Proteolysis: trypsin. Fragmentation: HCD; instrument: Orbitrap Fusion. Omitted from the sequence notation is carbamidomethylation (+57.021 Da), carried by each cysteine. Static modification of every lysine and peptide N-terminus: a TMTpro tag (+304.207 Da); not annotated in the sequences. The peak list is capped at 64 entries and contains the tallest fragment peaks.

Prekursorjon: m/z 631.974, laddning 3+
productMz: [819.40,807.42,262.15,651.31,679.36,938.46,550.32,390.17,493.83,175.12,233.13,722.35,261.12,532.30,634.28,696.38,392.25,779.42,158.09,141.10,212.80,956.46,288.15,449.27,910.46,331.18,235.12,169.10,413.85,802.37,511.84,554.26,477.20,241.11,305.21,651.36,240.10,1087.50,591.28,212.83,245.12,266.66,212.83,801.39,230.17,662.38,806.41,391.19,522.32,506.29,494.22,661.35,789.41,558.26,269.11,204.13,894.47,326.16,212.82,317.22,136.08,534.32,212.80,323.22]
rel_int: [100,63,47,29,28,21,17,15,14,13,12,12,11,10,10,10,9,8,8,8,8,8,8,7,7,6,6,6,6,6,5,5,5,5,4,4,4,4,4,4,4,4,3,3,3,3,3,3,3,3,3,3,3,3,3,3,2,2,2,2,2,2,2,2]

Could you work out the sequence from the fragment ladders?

The precursor ion at m/z 631.974 carries charge 3+, so its neutral mass is 1892.900 Da.

y ladder from the C-terminus, baseline water + proton = 19.018:
y1 175.12: +156.10 = R
y2 262.15: +87.03 = S
y3 391.19: +129.04 = E
y4 554.26: +163.07 = Y
y5 651.31: +97.05 = P
y6 722.35: +71.04 = A
y7 819.40: +97.05 = P
y8 956.46: +137.06 = H
y9 1087.50: +131.04 = M
Whole peptide (MH+) minus the last y ion: 806.41 = residues not identified by this step

We read the b series from the N-terminus, starting from a proton (1.007):
b1 392.25: +391.24 = S with the terminal +304.21
b2 449.27: +57.02 = G
b3 550.32: +101.05 = T
b4 679.36: +129.04 = E
b5 807.42: +128.06 = Q
b6 938.46: +131.04 = M

The sequence assigned to this spectrum is SGTEQMHPAPYESR, and its computed mass is 1892.901 Da.

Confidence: high
Explained peaks:
ion	m/z
imm. Y	136.08
int PA-CO	141.10
y1-NH3	158.09
int PA	169.10
y1	175.12
int PY-CO	233.13
int HP	235.12
int MH-CO	241.11
y2-NH3	245.12
int PY	261.12
y2	262.15
int MH	269.11
intact tag	305.21
y5 2+	326.16
int PYE	390.17
y3	391.19
b1	392.25
b2	449.27
int PYES	477.20
a3	522.32
b3-H2O	532.30
b3	550.32
y4	554.26
int PAPYE	558.26
y5-NH3	634.28
y5	651.31
b4-H2O	661.35
b4	679.36
y6	722.35
a5	779.42
b5-H2O	789.41
y7-H2O	801.39
y7-NH3	802.37
b5	807.42
y7	819.40
a6	910.46
b6	938.46
y8	956.46
y9	1087.50